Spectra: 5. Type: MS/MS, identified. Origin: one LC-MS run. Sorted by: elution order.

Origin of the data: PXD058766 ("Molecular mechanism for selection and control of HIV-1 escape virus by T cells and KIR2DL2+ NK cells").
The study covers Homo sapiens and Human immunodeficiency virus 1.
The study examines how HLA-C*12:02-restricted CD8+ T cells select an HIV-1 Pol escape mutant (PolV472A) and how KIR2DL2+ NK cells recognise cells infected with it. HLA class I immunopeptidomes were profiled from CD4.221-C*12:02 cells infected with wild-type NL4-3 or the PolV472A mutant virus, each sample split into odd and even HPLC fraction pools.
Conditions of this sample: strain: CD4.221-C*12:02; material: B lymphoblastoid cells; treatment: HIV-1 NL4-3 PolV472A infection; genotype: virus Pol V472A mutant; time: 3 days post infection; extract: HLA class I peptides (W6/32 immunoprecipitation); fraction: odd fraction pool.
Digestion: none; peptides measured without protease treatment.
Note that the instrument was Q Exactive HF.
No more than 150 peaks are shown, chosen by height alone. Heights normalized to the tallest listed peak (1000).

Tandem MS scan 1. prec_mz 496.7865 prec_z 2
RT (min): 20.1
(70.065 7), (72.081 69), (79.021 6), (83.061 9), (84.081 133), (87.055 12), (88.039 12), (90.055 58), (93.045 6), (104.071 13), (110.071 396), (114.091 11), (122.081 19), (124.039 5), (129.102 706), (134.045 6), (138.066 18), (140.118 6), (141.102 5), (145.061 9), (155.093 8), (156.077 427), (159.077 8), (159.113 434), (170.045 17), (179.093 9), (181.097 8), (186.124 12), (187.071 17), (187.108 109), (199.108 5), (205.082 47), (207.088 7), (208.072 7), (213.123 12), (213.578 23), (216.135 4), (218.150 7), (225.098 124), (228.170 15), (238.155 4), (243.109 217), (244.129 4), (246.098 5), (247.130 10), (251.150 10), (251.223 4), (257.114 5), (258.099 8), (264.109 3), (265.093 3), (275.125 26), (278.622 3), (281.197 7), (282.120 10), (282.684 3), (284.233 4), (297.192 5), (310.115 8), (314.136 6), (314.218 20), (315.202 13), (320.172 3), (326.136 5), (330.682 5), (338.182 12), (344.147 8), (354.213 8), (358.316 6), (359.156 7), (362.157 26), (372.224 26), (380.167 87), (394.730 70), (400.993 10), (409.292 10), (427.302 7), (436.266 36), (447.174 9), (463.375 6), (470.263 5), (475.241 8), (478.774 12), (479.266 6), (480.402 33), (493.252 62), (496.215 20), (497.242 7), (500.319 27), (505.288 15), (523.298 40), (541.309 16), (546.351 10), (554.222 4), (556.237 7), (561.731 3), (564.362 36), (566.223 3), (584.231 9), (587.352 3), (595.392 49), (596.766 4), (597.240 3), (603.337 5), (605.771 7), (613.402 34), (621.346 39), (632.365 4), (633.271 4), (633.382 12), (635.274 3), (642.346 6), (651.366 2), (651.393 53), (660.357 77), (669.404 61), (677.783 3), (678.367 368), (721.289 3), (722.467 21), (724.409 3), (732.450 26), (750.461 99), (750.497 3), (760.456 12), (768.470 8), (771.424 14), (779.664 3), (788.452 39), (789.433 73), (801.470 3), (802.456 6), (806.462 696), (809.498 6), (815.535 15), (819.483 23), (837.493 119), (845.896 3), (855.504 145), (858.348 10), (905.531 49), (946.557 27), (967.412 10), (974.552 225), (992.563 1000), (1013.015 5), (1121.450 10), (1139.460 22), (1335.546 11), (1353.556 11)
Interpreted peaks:
m/z 156.077: y1 +H
m/z 243.109: y2 +S
m/z 380.167: y3 +H
m/z 493.252: y4 +I
m/z 247.130: y4++
m/z 621.346: y5 +K
m/z 678.367: y6 +G
m/z 806.462: y7 +K
m/z 905.531: y8 +V
m/z 187.108: b2 +SV
m/z 315.202: b3 +K
m/z 372.224: b4 +G
m/z 500.319: b5 +K
m/z 613.402: b6 +I
m/z 750.461: b7 +H
m/z 837.493: b8 +S
m/z 138.066: y1-H2O
m/z 225.098: y2-H2O
m/z 362.157: y3-H2O
m/z 475.241: y4-H2O
m/z 603.337: y5-H2O
m/z 660.357: y6-H2O
m/z 330.682: y6-H2O++
m/z 788.452: y7-H2O
m/z 789.433: y7-NH3
m/z 394.730: y7-H2O++
m/z 297.192: b3-H2O
m/z 354.213: b4-H2O
m/z 595.392: b6-H2O
m/z 732.450: b7-H2O
m/z 819.483: b8-H2O
m/z 159.113: a2
m/z 722.467: a7
m/z 809.498: a8
m/z 992.563: parent
m/z 186.124: KG internal
m/z 228.170: VK internal
m/z 251.150: IH internal
m/z 314.218: KGK internal
m/z 320.172: IHS-H2O internal
m/z 338.182: IHS internal
m/z 427.302: KGKI internal
m/z 436.266: GKIH internal
m/z 72.081: immonium V
m/z 84.081: immonium K-NH3
m/z 110.071: immonium H
Best candidate: SVKGKIHSH (99%)

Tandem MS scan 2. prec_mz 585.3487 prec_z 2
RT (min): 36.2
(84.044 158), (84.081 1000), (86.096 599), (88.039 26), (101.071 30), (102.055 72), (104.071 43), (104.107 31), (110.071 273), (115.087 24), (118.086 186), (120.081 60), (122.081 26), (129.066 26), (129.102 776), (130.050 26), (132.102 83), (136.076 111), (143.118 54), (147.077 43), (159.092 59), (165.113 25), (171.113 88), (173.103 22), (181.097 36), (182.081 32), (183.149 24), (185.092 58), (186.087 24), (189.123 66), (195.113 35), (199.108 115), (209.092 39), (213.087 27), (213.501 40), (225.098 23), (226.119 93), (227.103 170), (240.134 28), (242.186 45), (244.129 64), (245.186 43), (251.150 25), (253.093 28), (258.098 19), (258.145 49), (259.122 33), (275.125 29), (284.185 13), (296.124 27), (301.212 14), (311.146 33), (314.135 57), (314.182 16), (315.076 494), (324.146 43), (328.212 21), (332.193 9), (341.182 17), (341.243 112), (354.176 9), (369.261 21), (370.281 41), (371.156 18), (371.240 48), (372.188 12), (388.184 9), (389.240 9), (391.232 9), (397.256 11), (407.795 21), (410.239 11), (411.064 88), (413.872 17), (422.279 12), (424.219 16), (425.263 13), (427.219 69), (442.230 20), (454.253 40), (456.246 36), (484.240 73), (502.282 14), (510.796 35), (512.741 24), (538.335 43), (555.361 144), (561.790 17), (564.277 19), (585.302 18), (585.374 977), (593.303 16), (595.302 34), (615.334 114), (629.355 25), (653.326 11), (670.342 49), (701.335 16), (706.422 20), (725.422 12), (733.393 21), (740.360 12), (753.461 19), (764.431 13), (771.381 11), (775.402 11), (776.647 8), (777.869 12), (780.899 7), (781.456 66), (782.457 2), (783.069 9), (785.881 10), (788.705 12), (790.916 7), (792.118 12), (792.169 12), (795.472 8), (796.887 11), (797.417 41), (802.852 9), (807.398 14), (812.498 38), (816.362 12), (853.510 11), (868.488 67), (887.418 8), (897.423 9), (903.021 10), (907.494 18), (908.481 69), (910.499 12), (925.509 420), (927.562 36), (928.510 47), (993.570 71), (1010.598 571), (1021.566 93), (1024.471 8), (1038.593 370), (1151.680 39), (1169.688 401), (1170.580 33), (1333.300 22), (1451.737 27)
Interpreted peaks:
m/z 132.102: y1 +L
m/z 245.186: y2 +I
m/z 389.240: y4 +SG
m/z 615.334: y6 +PE
m/z 928.510: y9 +KGQ
m/z 242.186: b2 +KI
m/z 370.281: b3 +K
m/z 555.361: b5 +GQ
m/z 781.456: b7 +PE
m/z 391.232: b7++
m/z 868.488: b8 +S
m/z 925.509: b9 +G
m/z 1038.593: b10 +I
m/z 910.499: y9-H2O
m/z 456.246: y9-NH3++
m/z 538.335: b5-NH3
m/z 764.431: b7-NH3
m/z 907.494: b9-H2O
m/z 908.481: b9-NH3
m/z 454.253: b9-H2O++
m/z 1021.566: b10-NH3
m/z 510.796: b10-H2O++
m/z 753.461: a7
m/z 1010.598: a10
m/z 1169.688: parent
m/z 240.134: SGI-H2O internal
m/z 258.145: SGI internal
m/z 296.124: PES-H2O internal
m/z 314.135: PES internal
m/z 314.182: KGQ internal
m/z 371.156: PESG internal
m/z 484.240: PESGI internal
m/z 84.044: immonium E-H2O
m/z 84.081: immonium K-NH3
m/z 86.096: immonium L/I
m/z 101.071: immonium Q
m/z 102.055: immonium E
m/z 782.457: b7 isotope
Best candidate: KIKGQPESGIL (99%)

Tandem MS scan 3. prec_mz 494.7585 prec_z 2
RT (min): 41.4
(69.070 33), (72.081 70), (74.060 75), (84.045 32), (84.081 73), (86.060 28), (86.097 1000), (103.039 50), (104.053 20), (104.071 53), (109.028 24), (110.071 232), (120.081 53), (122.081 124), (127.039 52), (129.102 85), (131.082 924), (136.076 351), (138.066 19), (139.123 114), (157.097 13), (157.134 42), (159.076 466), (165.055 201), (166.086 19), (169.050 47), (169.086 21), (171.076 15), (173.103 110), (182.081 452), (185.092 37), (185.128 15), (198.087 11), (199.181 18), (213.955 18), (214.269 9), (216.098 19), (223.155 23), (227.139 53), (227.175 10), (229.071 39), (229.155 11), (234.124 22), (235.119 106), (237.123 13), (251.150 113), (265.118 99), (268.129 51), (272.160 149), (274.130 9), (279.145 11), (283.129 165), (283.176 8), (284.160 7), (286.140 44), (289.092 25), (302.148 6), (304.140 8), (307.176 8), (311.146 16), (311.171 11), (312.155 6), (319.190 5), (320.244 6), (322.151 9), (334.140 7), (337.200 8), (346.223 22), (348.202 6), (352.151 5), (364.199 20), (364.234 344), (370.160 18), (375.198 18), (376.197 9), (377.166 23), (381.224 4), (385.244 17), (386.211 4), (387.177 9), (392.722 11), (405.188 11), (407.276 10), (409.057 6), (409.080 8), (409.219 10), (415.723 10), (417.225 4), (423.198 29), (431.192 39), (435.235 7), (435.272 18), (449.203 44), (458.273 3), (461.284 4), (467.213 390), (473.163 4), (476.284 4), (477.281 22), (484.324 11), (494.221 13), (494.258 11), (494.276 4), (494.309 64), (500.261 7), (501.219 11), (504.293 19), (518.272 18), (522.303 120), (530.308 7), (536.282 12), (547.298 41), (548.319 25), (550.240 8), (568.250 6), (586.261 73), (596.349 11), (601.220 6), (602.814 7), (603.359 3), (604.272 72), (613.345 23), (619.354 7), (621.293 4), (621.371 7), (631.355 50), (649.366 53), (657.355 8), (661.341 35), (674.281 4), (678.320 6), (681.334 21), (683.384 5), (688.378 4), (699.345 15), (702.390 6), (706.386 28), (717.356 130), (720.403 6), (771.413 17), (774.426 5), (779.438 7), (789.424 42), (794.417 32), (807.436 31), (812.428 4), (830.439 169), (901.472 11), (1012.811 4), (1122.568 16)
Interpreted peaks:
m/z 182.081: y1 +Y
m/z 283.129: y2 +T
m/z 370.160: y3 +S
m/z 467.213: y4 +P
m/z 604.272: y5 +H
m/z 717.356: y6 +L
m/z 830.439: y7 +I
m/z 415.723: y7++
m/z 901.472: y8 +A
m/z 159.076: b2 +SA
m/z 272.160: b3 +I
m/z 385.244: b4 +L
m/z 522.303: b5 +H
m/z 619.354: b6 +P
m/z 706.386: b7 +S
m/z 807.436: b8 +T
m/z 265.118: y2-H2O
m/z 352.151: y3-H2O
m/z 449.203: y4-H2O
m/z 586.261: y5-H2O
m/z 699.345: y6-H2O
m/z 812.428: y7-H2O
m/z 504.293: b5-H2O
m/z 688.378: b7-H2O
m/z 789.424: b8-H2O
m/z 131.082: a2
m/z 494.309: a5
m/z 779.438: a8
m/z 157.097: PS-CO internal
m/z 157.134: AI-CO internal
m/z 185.092: PS internal
m/z 185.128: AI internal
m/z 199.181: IL-CO internal
m/z 223.155: LH-CO internal
m/z 227.175: IL internal
m/z 235.119: HP internal
m/z 251.150: LH internal
m/z 268.129: PST-H2O internal
m/z 286.140: PST internal
m/z 304.140: HPS-H2O internal
m/z 322.151: HPS internal
m/z 348.202: LHP internal
m/z 364.234: ILH internal
m/z 423.198: HPST internal
m/z 435.235: LHPS internal
m/z 435.272: AILH internal
m/z 461.284: ILHP internal
m/z 74.060: immonium T
m/z 86.097: immonium L/I
m/z 110.071: immonium H
m/z 136.076: immonium Y
Best candidate: SAILHPSTY (99%)

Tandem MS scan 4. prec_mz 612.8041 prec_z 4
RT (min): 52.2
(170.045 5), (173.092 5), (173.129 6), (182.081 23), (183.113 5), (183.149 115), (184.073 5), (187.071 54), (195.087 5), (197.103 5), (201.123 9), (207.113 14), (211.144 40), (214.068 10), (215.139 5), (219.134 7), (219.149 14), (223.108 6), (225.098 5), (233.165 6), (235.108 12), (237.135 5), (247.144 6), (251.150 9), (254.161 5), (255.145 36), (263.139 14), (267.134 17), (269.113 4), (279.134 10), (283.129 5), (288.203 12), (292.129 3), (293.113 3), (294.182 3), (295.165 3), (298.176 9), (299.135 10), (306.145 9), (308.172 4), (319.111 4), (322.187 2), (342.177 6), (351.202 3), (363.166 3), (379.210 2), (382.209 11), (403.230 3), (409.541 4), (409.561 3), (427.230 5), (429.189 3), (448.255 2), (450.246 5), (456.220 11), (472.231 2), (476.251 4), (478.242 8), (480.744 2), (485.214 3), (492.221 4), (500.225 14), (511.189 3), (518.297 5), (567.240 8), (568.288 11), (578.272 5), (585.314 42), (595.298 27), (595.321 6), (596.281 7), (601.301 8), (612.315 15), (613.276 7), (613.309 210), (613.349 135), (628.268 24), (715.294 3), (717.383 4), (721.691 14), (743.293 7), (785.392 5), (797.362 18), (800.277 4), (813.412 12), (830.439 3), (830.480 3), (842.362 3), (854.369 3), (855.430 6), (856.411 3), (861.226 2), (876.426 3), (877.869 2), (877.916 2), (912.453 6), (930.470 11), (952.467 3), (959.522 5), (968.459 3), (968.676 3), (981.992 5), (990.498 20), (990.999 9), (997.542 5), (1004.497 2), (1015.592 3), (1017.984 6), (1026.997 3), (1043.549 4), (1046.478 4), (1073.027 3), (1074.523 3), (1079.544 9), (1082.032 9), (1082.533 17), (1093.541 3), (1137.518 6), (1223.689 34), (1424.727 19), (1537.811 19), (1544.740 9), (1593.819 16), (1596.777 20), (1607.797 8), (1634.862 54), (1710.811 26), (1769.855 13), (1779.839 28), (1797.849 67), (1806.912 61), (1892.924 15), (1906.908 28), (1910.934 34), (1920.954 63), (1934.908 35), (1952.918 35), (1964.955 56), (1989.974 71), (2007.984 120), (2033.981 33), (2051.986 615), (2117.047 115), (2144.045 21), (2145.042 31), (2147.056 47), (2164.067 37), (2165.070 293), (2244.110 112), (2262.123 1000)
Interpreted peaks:
m/z 255.145: y2 +HV
m/z 342.177: y3 +S
m/z 456.220: y4 +N
m/z 628.268: y6 +GD
m/z 743.293: y7 +D
m/z 842.362: y8 +V
m/z 1544.740: y14
m/z 601.301: y16+++ +TR
m/z 1964.955: y17 +Y
m/z 2051.986: y18 +S
m/z 2165.070: y19 +L
m/z 2262.123: y20 +P
m/z 187.071: b2 +GE
m/z 237.135: y2-H2O
m/z 2033.981: y18-H2O
m/z 1017.984: y18-NH3++
m/z 2147.056: y19-H2O
m/z 1074.523: y19-NH3++
m/z 2244.110: y20-H2O
m/z 930.470: b17-H2O++
m/z 173.129: LS-CO internal
m/z 183.113: LS-H2O internal
m/z 183.149: PL-CO internal
m/z 197.103: SH-CO internal
m/z 201.123: LS internal
m/z 207.113: FS-CO internal
m/z 211.144: PL internal
m/z 225.098: SH internal
m/z 235.108: FS internal
m/z 298.176: PLS internal
m/z 568.288: YTRF internal
Best candidate: GEPLSYTRFSLARQVDGDNSHV (90%)

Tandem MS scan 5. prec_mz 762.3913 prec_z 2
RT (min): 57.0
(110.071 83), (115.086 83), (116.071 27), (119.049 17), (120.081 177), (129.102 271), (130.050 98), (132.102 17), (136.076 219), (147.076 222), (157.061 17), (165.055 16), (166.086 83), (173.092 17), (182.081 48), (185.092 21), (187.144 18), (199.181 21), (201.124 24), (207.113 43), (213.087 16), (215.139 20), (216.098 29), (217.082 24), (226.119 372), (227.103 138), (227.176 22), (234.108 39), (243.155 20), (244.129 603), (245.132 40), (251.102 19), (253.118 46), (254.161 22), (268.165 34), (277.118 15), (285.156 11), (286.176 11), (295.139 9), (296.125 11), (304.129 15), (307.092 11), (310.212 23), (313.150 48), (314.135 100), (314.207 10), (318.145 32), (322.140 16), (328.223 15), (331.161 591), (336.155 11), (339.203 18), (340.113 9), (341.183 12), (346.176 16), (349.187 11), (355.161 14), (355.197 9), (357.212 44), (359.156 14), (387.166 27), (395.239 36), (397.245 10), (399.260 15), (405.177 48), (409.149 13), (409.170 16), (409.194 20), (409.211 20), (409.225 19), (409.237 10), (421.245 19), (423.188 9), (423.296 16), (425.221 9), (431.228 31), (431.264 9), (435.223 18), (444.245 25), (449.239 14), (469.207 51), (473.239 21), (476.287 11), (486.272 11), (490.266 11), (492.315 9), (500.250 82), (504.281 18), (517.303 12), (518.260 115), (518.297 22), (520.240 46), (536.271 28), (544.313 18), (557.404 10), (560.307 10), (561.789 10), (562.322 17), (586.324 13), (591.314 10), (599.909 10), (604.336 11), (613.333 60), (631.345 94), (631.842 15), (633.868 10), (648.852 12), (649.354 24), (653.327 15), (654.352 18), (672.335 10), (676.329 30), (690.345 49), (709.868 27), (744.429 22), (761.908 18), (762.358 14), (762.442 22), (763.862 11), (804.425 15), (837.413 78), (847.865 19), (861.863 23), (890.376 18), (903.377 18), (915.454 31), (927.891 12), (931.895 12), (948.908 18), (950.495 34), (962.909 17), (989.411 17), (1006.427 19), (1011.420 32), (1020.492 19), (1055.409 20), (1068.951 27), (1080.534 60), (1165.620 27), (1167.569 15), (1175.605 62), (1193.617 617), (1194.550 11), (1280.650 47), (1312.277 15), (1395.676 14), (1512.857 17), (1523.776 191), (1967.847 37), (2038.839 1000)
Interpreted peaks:
m/z 234.108: y2 +QS
m/z 331.161: y3 +P
m/z 444.245: y4 +L
m/z 591.314: y5 +F
m/z 1020.492: y9
m/z 1167.569: y10 +F
m/z 1280.650: y11 +L
m/z 1395.676: y12 +D
m/z 244.129: b2 +KD
m/z 357.212: b3 +L
m/z 504.281: b4 +F
m/z 676.329: b6 +GD
m/z 804.425: b7 +K
m/z 1080.534: b9 +EF
m/z 1193.617: b10 +L
m/z 709.868: b12++ +PQ
m/z 216.098: y2-H2O
m/z 217.082: y2-NH3
m/z 313.150: y3-H2O
m/z 314.135: y3-NH3
m/z 473.239: y8-H2O++
m/z 226.119: b2-H2O
m/z 227.103: b2-NH3
m/z 339.203: b3-H2O
m/z 486.272: b4-H2O
m/z 915.454: b8-H2O
m/z 1175.605: b10-H2O
m/z 476.287: a4
m/z 1165.620: a10
m/z 1523.776: parent
m/z 277.118: EF internal
m/z 518.297: KEFL internal
m/z 520.240: DKEF internal
m/z 120.081: immonium F
m/z 245.132: b2 isotope
Best candidate: KDLFGDKEFLPQS (99%)